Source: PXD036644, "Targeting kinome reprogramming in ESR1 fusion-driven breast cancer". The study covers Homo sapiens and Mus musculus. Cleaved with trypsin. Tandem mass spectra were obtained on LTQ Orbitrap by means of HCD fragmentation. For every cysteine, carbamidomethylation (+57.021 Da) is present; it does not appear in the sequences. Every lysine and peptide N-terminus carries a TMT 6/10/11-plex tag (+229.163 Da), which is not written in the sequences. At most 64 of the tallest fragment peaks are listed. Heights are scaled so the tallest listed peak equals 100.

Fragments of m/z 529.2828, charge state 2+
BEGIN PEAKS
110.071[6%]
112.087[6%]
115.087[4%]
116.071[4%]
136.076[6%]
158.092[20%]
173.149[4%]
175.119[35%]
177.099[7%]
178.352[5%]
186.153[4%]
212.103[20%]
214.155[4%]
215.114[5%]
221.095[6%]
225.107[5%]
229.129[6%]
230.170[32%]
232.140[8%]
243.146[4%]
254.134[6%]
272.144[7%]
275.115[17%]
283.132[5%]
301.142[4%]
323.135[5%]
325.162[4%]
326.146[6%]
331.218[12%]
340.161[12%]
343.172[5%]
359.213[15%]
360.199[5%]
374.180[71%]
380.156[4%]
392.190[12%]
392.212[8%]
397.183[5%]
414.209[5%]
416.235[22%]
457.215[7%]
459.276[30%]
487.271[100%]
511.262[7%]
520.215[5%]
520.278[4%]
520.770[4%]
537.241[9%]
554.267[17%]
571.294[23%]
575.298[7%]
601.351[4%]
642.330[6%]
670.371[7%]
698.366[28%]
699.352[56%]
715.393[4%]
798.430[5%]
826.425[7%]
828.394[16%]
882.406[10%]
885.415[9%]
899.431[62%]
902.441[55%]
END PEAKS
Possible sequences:
* EGAPNQGR (99%)
Modified residues: only the fixed ones; Elemental formula: C40[13C]4H73N14[15N]O15; Monoisotopic mass: 1056.5515 Da; Matched intensity: 55%; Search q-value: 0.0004; Neutral mass: 1056.551 Da; Specificity: one end was not made by the enzyme; Order not fixed by the main ion series: P4-N5
Assignments:
112.09 → R-NH3 immonium
158.09 → y1-NH3
175.12 → y1
212.10 → int(PN)
215.11 → y2-NH3
230.17 → whole tag
232.14 → y2
331.22 → a1
340.16 → int(PNQ)
343.17 → y3-NH3
359.21 → b1
360.20 → y3
397.18 → int(PNQG)
416.24 → b2
457.22 → y4-NH3
459.28 → a3
487.27 → b3
520.28 → prec-H2O^2
520.77 → prec-NH3^2
554.27 → y5-NH3
571.29 → y5
642.33 → y6
670.37 → a5
698.37 → b5
699.35 → y7
798.43 → a6
826.43 → b6